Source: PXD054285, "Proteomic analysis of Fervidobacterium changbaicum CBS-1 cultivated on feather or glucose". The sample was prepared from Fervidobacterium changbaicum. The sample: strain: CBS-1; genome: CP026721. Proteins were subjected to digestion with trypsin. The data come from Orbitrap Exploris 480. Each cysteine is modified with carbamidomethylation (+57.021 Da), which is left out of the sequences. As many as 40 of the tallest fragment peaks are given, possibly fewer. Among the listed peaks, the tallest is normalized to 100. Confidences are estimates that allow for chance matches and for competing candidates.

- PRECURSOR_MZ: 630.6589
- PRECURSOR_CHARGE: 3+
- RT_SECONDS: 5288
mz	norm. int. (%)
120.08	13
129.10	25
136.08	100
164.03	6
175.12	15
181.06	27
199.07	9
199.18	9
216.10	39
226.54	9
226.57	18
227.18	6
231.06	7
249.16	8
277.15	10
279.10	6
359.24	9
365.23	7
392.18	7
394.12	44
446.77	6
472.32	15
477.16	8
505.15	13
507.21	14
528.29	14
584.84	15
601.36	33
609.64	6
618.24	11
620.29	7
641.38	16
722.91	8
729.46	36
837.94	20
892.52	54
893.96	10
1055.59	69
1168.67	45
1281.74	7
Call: SQDDYLLYYKELLAR
Match confidence: almost certain
Mods: none
Chemical formula: C87H132N20O27
Monoisotopic mass: 1888.9571 Da
Mass error: -1.2 ppm
Matched intensity: 81%
Backbone bonds with an ion: 11 of 14
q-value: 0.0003
Protein: DNA replication and repair protein RecF (recF, A0ABX5QS01)
Protein's organism: Fervidobacterium changbaicum
Specificity: one end was not made by the enzyme
Fragment assignments:
ion	m/z
y(1)	175.12
y(3)	359.24
y(4)	472.32
y(5)	601.36
y(6)	729.46
y(6)^2	365.23
y(7)	892.52
y(7)^2	446.77
y(8)	1055.59
y(8)^2	528.29
y(9)	1168.67
y(9)^2	584.84
y(10)	1281.74
y(10)^2	641.38
y(11)^2	722.91
y(13)^2	837.94
b(2)	216.10
b(2)-NH3	199.07
int. LL-CO	199.18
int. LL	227.18
int. DD	231.06
int. YL-CO	249.16
int. YL	277.15
int. DY	279.10
int. DYL	392.18
int. DDY	394.12
int. DDYL	507.21
Imm-Y	136.08